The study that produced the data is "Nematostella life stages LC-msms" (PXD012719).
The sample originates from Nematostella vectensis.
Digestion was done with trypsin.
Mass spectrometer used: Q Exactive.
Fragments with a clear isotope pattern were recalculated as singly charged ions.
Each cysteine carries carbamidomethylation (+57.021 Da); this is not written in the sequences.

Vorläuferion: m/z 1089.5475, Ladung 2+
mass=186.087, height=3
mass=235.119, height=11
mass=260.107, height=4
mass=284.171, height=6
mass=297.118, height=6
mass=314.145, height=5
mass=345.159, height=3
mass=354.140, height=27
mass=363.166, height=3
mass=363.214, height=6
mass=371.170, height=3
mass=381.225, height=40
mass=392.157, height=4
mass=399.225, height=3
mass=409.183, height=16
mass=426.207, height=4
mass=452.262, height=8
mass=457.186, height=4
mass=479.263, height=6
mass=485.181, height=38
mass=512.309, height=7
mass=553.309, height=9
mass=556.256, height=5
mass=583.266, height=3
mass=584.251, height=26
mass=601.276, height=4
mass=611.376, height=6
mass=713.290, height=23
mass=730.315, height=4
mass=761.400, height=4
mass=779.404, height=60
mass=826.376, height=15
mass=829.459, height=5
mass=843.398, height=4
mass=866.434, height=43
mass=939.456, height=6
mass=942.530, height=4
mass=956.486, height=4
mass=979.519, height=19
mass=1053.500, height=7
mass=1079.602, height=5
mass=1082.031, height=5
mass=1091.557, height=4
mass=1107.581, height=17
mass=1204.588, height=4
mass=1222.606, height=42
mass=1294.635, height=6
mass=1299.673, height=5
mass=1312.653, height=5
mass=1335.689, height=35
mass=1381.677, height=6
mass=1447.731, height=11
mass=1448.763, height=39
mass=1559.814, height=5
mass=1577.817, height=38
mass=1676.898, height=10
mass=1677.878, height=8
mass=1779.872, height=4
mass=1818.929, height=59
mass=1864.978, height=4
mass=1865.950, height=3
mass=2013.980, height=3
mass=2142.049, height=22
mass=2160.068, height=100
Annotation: 284.171 (y2) | 381.225 (y3) | 452.262 (y4) | 553.309 (y5) | 779.404 (y7) | 866.434 (y8) | 979.519 (y9) | 1107.581 (y10) | 1222.606 (y11) | 1335.689 (y12) | 1448.763 (y13) | 1577.817 (y14) | 1676.898 (y15) | 186.087 (b2) | 314.145 (b3) | 371.170 (b4) | 601.276 (b6) | 730.315 (b7) | 843.398 (b8) | 956.486 (b9) | 1312.653 (b12) | 363.214 (y3-H2O) | 761.400 (y7-H2O) | 1204.588 (y11-H2O) | 1559.814 (y14-H2O) | 297.118 (b3-NH3) | 354.140 (b4-NH3) | 485.181 (b5-NH3) | 583.266 (b6-H2O) | 584.251 (b6-NH3) | 713.290 (b7-NH3) | 826.376 (b8-NH3) | 939.456 (b9-NH3) | 1053.500 (b10-H2O) | 1294.635 (b12-H2O) | 1381.677 (b13-H2O) | 1779.872 (b17-H2O) | 2013.980 (b19-H2O) | 235.119 (int PH)
Rank 1: QGQGMVELLDQLSPETAPHK
Reliability: 0.99
Other candidates: none in contention
PTMs: none
Precursor mass error: +0.8 ppm
Matched intensity: 66%
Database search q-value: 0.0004
Observed mass: 2177.080 Da
Order not fixed by the main ion series: Q1-G2, P14-E15, H19-K20